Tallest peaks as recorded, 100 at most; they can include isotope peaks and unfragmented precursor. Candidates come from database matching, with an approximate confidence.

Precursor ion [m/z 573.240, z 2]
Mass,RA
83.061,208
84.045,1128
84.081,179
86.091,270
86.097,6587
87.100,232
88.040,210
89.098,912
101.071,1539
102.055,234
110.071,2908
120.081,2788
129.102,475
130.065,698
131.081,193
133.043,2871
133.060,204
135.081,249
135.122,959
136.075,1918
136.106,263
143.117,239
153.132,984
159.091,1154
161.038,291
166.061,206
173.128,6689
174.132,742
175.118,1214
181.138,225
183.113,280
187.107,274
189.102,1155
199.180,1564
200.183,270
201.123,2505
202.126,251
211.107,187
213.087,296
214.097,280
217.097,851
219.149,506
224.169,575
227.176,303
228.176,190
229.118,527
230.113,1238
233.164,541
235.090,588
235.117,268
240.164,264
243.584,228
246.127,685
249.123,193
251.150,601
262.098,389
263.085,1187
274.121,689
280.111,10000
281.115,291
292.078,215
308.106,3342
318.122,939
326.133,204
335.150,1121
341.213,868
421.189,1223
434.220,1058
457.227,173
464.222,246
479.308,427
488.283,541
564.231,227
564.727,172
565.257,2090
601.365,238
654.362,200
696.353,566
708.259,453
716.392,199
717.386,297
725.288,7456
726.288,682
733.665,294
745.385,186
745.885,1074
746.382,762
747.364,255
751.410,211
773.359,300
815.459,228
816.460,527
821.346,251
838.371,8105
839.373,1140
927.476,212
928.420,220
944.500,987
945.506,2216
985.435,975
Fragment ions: 280.111 a2, 838.371 y6, 725.288 y5, 86.097 imm(L/I), 308.106 b2, 133.043 a1, 120.081 imm(F), 565.257 y4, 421.189 b3, 175.118 y1, 839.373 y6 iso1, 335.150 y2, 434.220 y3, 985.435 y7, 318.122 y2-NH3, 274.121 internal-LC(+57.02), 246.127 internal-LC(+57.02)-CO, 726.288 y5 iso1, 708.259 y5-NH3, 281.115 a2 iso1, 821.346 y6-NH3, 87.100 imm(L/I) iso1, 564.231 p-H2O^2, 292.078 internal-C(+57.02)M
ID: C(+57.02)FLC(+57.02)MVC(+57.02)R (very high, 99%)
PTMs: carbamidomethylation on C1, carbamidomethylation on C4 and carbamidomethylation on C7; Elemental formula: C46H76N14O12S4; Calculated mass: 1144.4650 Da; Backbone bonds with an ion: 7 of 7; Protein: Cysteine and glycine-rich protein 2 (CSRP2, Q16527); Position in protein: 34-41; Species: Homo sapiens; Observed mass: 1144.465 Da; Order taken from the database: none

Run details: The sample comes from Homo sapiens. Sample conditions: strain: HCA2-hTert; material: primary fibroblasts; genotype: ATG7 knockout; treatment: heavy SILAC labeling (13C6 Arg, 13C6 Lys); time: 6 days of labeling; medium: SILAC MEM with 15% dialyzed FBS; setting: confluent quiescent culture. For these spectra the fragmentation method was HCD.